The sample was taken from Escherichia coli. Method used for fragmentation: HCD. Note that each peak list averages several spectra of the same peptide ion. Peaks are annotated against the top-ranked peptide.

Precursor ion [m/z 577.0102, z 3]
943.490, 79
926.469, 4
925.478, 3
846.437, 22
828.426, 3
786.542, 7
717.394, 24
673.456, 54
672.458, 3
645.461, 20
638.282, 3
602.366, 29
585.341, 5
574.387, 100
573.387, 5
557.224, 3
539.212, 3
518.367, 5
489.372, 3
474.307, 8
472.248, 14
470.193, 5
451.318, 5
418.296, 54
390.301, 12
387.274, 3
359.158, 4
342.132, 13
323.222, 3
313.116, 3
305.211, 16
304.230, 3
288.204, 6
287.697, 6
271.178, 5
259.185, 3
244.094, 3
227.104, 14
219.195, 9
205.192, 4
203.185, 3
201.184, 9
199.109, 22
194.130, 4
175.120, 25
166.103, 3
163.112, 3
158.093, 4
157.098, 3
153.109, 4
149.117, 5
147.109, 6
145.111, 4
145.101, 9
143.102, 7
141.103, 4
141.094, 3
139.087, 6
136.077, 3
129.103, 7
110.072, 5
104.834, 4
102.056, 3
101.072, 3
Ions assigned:
* 175.120 = y1+
* 288.204 = y2+
* 387.274 = y3+
* 474.307 = y4+
* 602.366 = y5+
* 717.394 = y6+
* 846.437 = y7+
* 943.490 = y8+
* 472.248 = y8++
* 418.296 = b1+
* 574.387 = b3+
* 673.456 = b4+
* 786.542 = b5+
* 158.093 = y1-NH3+
* 271.178 = y2-NH3+
* 585.341 = y5-NH3+
* 828.426 = y7-H2O+
* 925.478 = y8-H2O+
* 926.469 = y8-NH3+
* 390.301 = a1+
* 489.372 = a2+
* 645.461 = a4+
* 129.103 = int. VG-CO
* 157.098 = int. VG
* 199.109 = int. PE-CO
* 227.104 = int. PE
* 244.094 = int. DQ
* 342.132 = int. PED
* 470.193 = int. PEDQ
* 557.224 = int. PEDQS
* 101.072 = immonium Q
* 102.056 = immonium E
* 305.211 = intact tag
Likeliest peptide: [iTRAQ8plex]-LVGVIPEDQSVLR - 0.99
Bond coverage: 11 of 12
Source protein: Septum site-determining protein MinD (minD, P0AEZ3)
Protein positions: 207-219
Organism: Escherichia coli